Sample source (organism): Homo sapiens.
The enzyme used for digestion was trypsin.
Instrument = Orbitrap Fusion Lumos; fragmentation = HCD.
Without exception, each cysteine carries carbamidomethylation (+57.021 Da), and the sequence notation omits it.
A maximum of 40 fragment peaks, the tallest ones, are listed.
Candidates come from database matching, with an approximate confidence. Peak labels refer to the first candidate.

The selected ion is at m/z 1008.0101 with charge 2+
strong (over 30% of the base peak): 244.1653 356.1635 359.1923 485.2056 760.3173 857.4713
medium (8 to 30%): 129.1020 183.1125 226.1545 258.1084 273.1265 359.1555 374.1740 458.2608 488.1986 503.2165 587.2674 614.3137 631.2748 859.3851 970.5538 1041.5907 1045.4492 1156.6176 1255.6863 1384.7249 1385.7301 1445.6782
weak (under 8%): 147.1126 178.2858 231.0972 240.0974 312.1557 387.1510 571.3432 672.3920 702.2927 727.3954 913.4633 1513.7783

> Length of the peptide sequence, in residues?
18 amino acid residues.

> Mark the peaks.
147.1126 y1; 244.1653 y2; 359.1923 y3; 458.2608 y4; 571.3432 y5; 672.3920 y6; 857.4713 y8; 970.5538 y9; 1041.5907 y10; 1156.6176 y11; 1255.6863 y12; 1384.7249 y13; 273.1265 b2; 374.1740 b3; 503.2165 b4; 631.2748 b5; 760.3173 b6; 859.3851 b7; 1045.4492 b9; 129.1020 y1-H2O; 226.1545 y2-H2O; 356.1635 b3-H2O; 485.2056 b4-H2O; 231.0972 internal TE; 240.0974 internal EQ-H2O; 258.1084 internal EQ; 312.1557 internal VDP; 359.1555 internal TEQ; 387.1510 internal EQE; 488.1986 internal TEQE; 1385.7301 y13 iso1

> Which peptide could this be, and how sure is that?
[Acetyl]-MVTEQEVDAIGQTLVDPK
Confidence in the match: 90%
Other possibilities: none found

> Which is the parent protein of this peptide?
Deoxyhypusine hydroxylase (DOHH, Q9BU89), residues 1 to 18.

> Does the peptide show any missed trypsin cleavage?
No.